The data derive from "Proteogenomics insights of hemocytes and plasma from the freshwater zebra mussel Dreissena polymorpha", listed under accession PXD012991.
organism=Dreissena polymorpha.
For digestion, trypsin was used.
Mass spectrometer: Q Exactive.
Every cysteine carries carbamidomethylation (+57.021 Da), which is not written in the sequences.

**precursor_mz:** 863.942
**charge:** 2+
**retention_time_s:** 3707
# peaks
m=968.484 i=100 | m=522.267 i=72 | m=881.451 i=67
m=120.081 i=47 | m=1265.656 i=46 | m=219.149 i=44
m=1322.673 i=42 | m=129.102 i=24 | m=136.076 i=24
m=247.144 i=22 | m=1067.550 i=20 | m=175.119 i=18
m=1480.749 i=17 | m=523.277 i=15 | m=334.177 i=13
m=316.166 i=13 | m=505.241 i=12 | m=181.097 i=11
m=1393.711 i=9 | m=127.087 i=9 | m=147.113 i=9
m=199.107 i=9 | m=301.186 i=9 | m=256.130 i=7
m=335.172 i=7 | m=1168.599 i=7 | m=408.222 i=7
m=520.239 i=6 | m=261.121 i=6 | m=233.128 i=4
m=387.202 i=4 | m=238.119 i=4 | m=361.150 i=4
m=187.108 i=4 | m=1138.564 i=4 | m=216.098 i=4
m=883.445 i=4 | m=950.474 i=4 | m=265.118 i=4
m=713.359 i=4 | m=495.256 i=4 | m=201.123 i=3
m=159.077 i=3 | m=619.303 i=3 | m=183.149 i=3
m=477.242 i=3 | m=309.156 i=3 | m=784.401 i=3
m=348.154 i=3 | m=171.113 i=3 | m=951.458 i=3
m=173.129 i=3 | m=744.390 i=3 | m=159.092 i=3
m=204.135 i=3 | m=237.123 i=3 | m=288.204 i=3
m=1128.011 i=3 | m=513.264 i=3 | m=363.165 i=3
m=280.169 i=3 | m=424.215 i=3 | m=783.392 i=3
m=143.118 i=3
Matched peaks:
  968.48 y8
  522.27 y4
  881.45 y7
  120.08 immonium F
  1265.66 y11
  219.15 a2
  1322.67 y12
  136.08 immonium Y
  247.14 b2
  1067.55 y9
  175.12 y1
  1480.75 y14
  334.18 b3
  316.17 b3-H2O
  505.24 y4-NH3
  181.10 PT-H2O internal
  1393.71 y13
  199.11 PT internal
  256.13 GPT internal
  1168.60 y10
  387.20 b4-H2O
  238.12 GPT-H2O internal
  187.11 VS internal
  216.10 SAG internal
  950.47 y8-H2O
  201.12 TV internal
  159.08 SA internal
  784.40 y6
  348.15 SPY internal
  171.11 PT-CO internal
  951.46 y8-NH3
  173.13 TV-CO internal
Proposed peptide: FVSAGPTVSPYVPYSR - 0.99
PTMs: none; Molecular formula: C81H119N19O23; Monoisotopic mass: 1725.8726 Da; Cleavages seen: 11 of 15; Source protein: Protein phosphatase 1 regulatory subunit 12B (DPMN_180889, A0A9D4DCT4); Residues: 670-685; Observed mass: 1725.869 Da; Order not shown by the fragments: F1-V2, Y11-V12, P13-S15